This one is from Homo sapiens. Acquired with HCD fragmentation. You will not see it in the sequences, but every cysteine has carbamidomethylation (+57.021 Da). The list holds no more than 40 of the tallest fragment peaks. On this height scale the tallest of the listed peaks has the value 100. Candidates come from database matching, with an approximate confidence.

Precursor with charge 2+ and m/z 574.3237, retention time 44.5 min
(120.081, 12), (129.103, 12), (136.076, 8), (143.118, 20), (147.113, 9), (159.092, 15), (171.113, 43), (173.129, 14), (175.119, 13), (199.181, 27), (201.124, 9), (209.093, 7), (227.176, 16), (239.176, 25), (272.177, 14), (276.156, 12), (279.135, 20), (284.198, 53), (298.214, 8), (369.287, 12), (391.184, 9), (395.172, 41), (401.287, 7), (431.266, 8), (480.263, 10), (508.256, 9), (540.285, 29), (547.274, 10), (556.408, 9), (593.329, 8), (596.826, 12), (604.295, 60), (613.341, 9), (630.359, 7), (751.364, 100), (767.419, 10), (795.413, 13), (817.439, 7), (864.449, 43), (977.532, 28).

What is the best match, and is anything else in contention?
VALLFGGVDEK, probability 99%

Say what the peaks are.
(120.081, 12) imm. F, (129.103, 12) y(1)-H2O, (136.076, 8) n/a, (143.118, 20) a(2), (147.113, 9) y(1), (159.092, 15) n/a, (171.113, 43) b(2), (173.129, 14) n/a, (175.119, 13) n/a, (199.181, 27) LL-CO internal, (201.124, 9) n/a, (209.093, 7) n/a, (227.176, 16) LL internal, (239.176, 25) n/a, (272.177, 14) n/a, (276.156, 12) y(2), (279.135, 20) n/a, (284.198, 53) b(3), (298.214, 8) ALL internal, (369.287, 12) n/a, (391.184, 9) y(3), (395.172, 41) n/a, (401.287, 7) n/a, (431.266, 8) LLFG internal, (480.263, 10) y(9)-H2O++, (508.256, 9) n/a, (540.285, 29) n/a, (547.274, 10) y(5), (556.408, 9) n/a, (593.329, 8) n/a, (596.826, 12) n/a, (604.295, 60) y(6), (613.341, 9) n/a, (630.359, 7) n/a, (751.364, 100) y(7), (767.419, 10) n/a, (795.413, 13) n/a, (817.439, 7) n/a, (864.449, 43) y(8), (977.532, 28) y(9).

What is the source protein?
Proteasome subunit alpha type-5 (PSMA5, P28066), residues 139 to 149.

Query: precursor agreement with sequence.
The calculated m/z is 574.3215, so the error is +3.8 ppm.

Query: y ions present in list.
y1, y2, y3, y5, y6, y7, y8 and y9.

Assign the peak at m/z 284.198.
mz=284.198; ion=b(3); description=the first 3 residues (VAL), charge 1+